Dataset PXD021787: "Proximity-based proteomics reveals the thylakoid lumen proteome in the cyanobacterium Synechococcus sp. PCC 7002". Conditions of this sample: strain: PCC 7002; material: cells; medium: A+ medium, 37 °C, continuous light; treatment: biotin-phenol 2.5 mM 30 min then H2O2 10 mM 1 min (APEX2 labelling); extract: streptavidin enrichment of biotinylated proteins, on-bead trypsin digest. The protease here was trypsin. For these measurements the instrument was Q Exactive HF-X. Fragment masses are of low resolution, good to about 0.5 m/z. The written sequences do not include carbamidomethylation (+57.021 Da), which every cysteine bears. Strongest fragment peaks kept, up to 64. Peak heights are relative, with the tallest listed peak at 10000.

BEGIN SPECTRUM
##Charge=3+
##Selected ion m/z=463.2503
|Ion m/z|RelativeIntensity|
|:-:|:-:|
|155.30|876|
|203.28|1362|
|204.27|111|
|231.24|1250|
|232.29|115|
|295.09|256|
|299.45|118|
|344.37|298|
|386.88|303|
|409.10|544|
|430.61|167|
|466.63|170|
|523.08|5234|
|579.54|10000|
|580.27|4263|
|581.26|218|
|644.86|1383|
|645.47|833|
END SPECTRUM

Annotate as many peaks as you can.
203.28 -> a2; 231.24 -> b2; 295.09 -> y5++; 344.37 -> b3; 386.88 -> y10+++; 409.10 -> y7++; 523.08 -> y9++; 579.54 -> y10++; 644.86 -> y11++

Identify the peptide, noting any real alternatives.
* VMIIDLDAERGR (very strong, 99%)